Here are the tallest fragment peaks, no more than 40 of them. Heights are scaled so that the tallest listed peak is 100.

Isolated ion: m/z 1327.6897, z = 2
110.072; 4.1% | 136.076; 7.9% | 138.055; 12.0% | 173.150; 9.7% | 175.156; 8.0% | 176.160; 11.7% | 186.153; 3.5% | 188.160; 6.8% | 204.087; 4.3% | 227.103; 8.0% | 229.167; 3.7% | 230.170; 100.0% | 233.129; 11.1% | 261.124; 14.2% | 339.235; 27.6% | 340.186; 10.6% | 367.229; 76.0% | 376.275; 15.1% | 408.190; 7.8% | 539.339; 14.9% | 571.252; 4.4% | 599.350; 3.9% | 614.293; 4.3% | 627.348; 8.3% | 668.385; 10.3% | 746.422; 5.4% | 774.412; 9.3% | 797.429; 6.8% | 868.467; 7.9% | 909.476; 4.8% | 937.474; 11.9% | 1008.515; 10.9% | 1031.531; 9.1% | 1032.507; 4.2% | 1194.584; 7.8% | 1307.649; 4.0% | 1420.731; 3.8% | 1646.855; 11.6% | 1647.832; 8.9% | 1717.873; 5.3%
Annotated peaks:
110.072  imm. H
136.076  imm. Y
227.103  int. PE
230.170  tag ion
233.129  int. PY-CO
261.124  int. PY
339.235  a1
340.186  int. PEL
367.229  b1
376.275  y1
408.190  int. PYF
539.339  y2
571.252  int. PYFY
599.350  a3
627.348  b3
668.385  y3
746.422  a4
774.412  b4
797.429  y4
868.467  y5
937.474  b5
1008.515  b6
1031.531  y6
1194.584  y7
1307.649  y8
1420.731  y9
1646.855  y11
1717.873  y12
Peptide candidates:
1. (tmt)-HPYFYAPELLYYAEEYK(tmt), high
Bond coverage: 14 of 16 | Measured neutral mass: 2653.365 Da

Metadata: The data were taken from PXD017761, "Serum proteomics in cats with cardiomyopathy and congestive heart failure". Sample: Felis catus. The sample: material: serum. Cleaved with trypsin. Data acquired on Q Exactive.